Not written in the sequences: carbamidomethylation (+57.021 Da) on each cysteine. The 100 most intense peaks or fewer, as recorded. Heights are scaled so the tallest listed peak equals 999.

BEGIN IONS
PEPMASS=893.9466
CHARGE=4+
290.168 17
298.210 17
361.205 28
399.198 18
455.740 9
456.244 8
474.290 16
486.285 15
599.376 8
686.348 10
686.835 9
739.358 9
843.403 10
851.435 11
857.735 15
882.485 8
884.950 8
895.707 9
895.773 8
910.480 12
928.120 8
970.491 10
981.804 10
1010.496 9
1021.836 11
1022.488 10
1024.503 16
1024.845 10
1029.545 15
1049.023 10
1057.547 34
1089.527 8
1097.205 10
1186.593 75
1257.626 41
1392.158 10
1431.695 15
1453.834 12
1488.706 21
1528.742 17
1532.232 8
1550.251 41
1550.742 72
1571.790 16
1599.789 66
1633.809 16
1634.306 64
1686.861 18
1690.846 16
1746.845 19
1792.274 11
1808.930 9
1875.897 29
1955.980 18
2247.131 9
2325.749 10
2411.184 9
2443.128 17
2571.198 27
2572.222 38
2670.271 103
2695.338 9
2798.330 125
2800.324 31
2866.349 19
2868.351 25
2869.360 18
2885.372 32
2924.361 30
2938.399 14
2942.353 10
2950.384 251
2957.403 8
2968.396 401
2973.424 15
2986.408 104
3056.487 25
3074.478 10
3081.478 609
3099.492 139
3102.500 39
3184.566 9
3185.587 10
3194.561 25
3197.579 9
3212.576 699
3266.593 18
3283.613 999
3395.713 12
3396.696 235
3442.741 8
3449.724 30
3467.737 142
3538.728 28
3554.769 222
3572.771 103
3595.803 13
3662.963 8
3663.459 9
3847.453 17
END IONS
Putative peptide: YGVKPHDIFEANDLFENTNHTQVQSTLLALAS (prob. 0.99)
Elemental formula: C159H242N42O52; Theoretical neutral mass: 3571.7583 Da; Intensity explained: 78%; Bonds covered: 20 of 31; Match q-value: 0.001; Protein: Calponin-1 (CNN1, P51911); Position in protein: 98-129; Species: Homo sapiens
Annotation:
* 3283.613 = b29
* 3212.576 = b28
* 3081.478 = b27-H2O
* 2968.396 = b26-H2O
* 3396.696 = b30
* 3467.737 = b31
* 3099.492 = b27
* 2798.330 = b24
* 2986.408 = b26
* 2670.271 = b23
* 3572.771 = parent
* 1186.593 = b10
* 1550.742 = b27++ isotope
* 1599.789 = b14
* 1257.626 = b11
* 1550.251 = b27++
* 2572.222 = b22 isotope
* 1057.547 = b9
* 2885.372 = b25
* 3449.724 = b31-H2O
* 1875.897 = b16
* 361.205 = y4
* 2571.198 = b22
* 3194.561 = b28-H2O
* 2868.351 = b25-NH3
* 1746.845 = b15
* 399.198 = b7++
* 3266.593 = b29-NH3
* 1955.980 = y18-H2O
* 2869.360 = b25-NH3 isotope
* 2443.128 = b21
* 290.168 = y3
* 474.290 = y5
* 1633.809 = b29-NH3++
* 1571.790 = a14
* 857.735 = b22+++
* 910.480 = b8
* 3185.587 = a28 isotope
* 686.348 = b12++
* 3184.566 = a28
* 455.740 = b8++
* 1808.930 = y17-H2O
* 456.244 = b8++ isotope
* 882.485 = a8

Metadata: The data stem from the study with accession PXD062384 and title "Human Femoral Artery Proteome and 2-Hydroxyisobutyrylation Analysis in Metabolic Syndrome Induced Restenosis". Sample species: Homo sapiens. The digesting enzyme was trypsin. Data were collected on timsTOF Pro. Where isotope peaks gave a fragment's charge, it was converted to its singly charged m/z.